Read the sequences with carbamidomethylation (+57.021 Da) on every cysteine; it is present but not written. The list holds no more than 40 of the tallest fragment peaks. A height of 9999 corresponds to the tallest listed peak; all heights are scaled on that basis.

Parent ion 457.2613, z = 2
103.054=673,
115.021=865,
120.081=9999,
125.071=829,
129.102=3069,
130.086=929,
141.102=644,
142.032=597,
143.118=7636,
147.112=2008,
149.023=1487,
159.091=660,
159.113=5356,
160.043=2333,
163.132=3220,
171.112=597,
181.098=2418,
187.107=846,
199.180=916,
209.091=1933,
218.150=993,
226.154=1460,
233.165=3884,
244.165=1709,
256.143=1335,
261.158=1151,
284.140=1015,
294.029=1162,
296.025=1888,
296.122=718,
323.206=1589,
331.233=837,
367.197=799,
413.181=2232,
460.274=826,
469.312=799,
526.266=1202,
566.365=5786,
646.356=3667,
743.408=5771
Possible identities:
1) GLPWELAK	confident
Chemical formula: C44H68N10O11
Precursor mass error: +1.3 ppm
Matched intensity: 35%
Measured neutral mass: 912.508 Da
Residues the ladder does not order: G1-L2
Assigned peaks:
103.054=673 [unknown],
115.021=865 [unknown],
120.081=9999 [unknown],
125.071=829 [unknown],
129.102=3069 [y1-H2O],
130.086=929 [y1-NH3],
141.102=644 [unknown],
142.032=597 [unknown],
143.118=7636 [a2],
147.112=2008 [y1],
149.023=1487 [unknown],
159.091=660 [immonium W],
159.113=5356 [unknown],
160.043=2333 [unknown],
163.132=3220 [unknown],
171.112=597 [b2],
181.098=2418 [unknown],
187.107=846 [unknown],
199.180=916 [unknown],
209.091=1933 [unknown],
218.150=993 [y2],
226.154=1460 [unknown],
233.165=3884 [unknown],
244.165=1709 [unknown],
256.143=1335 [unknown],
261.158=1151 [unknown],
284.140=1015 [unknown],
294.029=1162 [unknown],
296.025=1888 [unknown],
296.122=718 [unknown],
323.206=1589 [unknown],
331.233=837 [y3],
367.197=799 [unknown],
413.181=2232 [internal-PWE],
460.274=826 [y4],
469.312=799 [unknown],
526.266=1202 [internal-LPWE],
566.365=5786 [unknown],
646.356=3667 [y5],
743.408=5771 [y6]

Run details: Proteins were digested with trypsin. Spectrometer: Orbitrap Fusion. Fragments with a clear isotope pattern were recalculated as singly charged ions.